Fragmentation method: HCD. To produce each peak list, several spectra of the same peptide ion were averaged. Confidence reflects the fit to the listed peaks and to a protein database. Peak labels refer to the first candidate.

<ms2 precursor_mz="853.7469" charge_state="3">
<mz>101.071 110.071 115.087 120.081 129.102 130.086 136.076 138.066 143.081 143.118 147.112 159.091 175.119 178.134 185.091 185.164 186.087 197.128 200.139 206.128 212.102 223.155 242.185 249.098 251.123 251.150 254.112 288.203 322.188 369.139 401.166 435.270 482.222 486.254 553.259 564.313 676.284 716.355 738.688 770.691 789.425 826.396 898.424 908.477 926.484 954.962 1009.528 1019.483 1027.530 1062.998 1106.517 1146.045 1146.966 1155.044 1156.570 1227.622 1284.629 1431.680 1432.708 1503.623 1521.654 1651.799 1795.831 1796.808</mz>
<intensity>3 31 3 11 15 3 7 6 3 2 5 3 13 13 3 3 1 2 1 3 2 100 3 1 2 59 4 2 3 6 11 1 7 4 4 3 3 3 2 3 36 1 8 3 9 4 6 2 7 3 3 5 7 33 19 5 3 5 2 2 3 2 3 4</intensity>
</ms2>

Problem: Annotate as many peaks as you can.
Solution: 101.071 immonium Q, 110.071 immonium H, 120.081 immonium F, 136.076 immonium Y, 175.119 y1, 185.091 internal-PS, 223.155 a2, 251.150 b2, 322.188 y2, 401.166 internal-PSSE, 435.270 y3, 564.313 y4, 716.355 y11++, 789.425 y6, 826.396 y13++, 898.424 y15++, 926.484 y7, 954.962 y16++, 1009.528 y8-H2O, 1019.483 y17++, 1027.530 y8, 1106.517 y19++, 1146.045 y20-H2O++, 1155.044 y20++, 1156.570 y9, 1284.629 y10, 1651.799 y13, 1795.831 y15, 1796.808 y15 isotope

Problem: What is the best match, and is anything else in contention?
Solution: {"HIPSSEIGSGYFQETHPQELFR": "99%"}

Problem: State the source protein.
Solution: Pyruvate dehydrogenase [ubiquinone] (poxB, P07003), residues 101 to 122.

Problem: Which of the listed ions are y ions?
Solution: y1, y2, y3, y4, y6, y7, y8, y9, y10, y11, y13, y15, y16, y17, y19 and y20.

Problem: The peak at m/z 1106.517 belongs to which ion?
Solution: m/z 1106.517 is labelled y19++, which refers to the last 19 residues (SSEIGSGYFQETHPQELFR), charge 2+.